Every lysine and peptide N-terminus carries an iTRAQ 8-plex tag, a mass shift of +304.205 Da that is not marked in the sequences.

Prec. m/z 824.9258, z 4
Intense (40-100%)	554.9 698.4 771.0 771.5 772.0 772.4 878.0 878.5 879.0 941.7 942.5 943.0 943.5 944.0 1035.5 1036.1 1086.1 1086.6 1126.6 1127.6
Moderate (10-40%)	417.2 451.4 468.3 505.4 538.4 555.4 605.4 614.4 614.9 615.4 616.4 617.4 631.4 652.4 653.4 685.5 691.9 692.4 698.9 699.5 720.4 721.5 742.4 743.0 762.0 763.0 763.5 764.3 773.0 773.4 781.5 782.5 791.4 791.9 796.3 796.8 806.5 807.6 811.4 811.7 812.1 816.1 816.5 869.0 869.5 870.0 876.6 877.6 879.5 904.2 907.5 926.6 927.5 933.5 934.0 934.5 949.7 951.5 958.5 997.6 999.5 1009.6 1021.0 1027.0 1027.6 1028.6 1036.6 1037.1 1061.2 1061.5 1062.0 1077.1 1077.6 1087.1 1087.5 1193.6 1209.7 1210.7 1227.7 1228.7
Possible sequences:
- YFPDVTVTWEVDGTTQTTGIENSK, probability 99%
PTMs: only the fixed ones; Monoisotopic mass: 3295.6710 Da; Mass error: +0.9 ppm; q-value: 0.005; Measured neutral mass: 3295.674 Da; Order not shown by the fragments: F2-V5, V11-D12, T14-T18, G19-I20
Assigned peaks: {"y15^2": 942.5, "y14^2": 878.0, "y12^2": 771.0, "b7": 1126.6, "b7 M+1": 1127.6, "y16^2": 1035.5, "y17^2": 1086.1, "y4": 781.5, "b8": 1227.7, "y3": 652.4, "y1": 451.4, "b6": 1027.6, "b8-H2O": 1209.7, "y2": 538.4, "b8-H2O M+1": 1210.7, "b8 M+1": 1228.7, "b5": 926.6, "b1": 468.3, "b6-H2O": 1009.6, "y4 M+1": 782.5, "y6": 951.5, "b5 M+1": 927.5, "b6 M+1": 1028.6, "b13^2": 907.5, "y3 M+1": 653.4}

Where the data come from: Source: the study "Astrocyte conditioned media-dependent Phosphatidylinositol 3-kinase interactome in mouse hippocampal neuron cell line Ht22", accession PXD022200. Sample: Mus musculus. Light formalin crosslinking, p85 PI3K immunoprecipitation, urea denaturation, TCEP/4-vinylpyridine, trypsin digest, iTRAQ 8plex, pooled; C18 pH 2 cleanup plus high-pH RP fractions; 260-min nano-LC C18, Orbitrap Fusion SPS-MS3 reporter quantification. Protease for the digest: trypsin. Acquisition: CID on Orbitrap Fusion. Low-resolution MS/MS; allow 0.5 m/z on fragment masses.